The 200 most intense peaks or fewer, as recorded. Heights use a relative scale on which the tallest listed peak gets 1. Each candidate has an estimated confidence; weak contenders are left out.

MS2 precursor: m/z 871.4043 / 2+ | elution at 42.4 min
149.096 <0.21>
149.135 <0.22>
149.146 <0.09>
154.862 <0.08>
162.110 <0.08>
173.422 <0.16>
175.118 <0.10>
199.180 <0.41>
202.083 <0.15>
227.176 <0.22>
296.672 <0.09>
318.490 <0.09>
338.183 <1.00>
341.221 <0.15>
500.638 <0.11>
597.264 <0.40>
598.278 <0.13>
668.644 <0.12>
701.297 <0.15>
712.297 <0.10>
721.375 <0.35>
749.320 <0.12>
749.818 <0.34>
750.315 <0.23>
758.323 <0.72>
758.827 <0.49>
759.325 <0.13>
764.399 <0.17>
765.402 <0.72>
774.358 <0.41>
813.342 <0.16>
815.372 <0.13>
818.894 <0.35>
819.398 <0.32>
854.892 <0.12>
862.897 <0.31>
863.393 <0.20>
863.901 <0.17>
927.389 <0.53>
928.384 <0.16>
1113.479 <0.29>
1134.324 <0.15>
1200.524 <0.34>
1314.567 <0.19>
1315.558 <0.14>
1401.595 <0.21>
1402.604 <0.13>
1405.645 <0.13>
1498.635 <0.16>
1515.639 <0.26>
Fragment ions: y1 +R = 175.118; y2 +Y = 338.183; y5 +GSD = 597.264; y6 +D = 712.297; y7 +T = 813.342; y8 +N = 927.389; y9 +K[+58.0055] = 1113.479; y10 +S = 1200.524; y11 +N = 1314.567; y12 +S = 1401.595; y12++ = 701.297; y13 +N = 1515.639; y13++ = 758.323; b2 +II = 227.176; b3 +N = 341.221; y13-NH3 = 1498.635; y13-H2O++ = 749.320; y13-NH3++ = 749.818; a2 = 199.180; precursor-NH3++ = 862.897; NS internal = 202.083; y13-NH3++ isotope = 750.315; y13++ isotope = 758.827; y13++ 2nd isotope = 759.325; precursor-NH3++ isotope = 863.393; precursor-NH3++ 2nd isotope = 863.901; y12 isotope = 1402.604
First choice: IINSNSK[+58.0055]NTDGSDYR, probability 75%

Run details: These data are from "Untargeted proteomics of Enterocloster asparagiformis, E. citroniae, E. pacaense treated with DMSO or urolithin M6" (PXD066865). The protease used was trypsin. Instrument used: Orbitrap Fusion.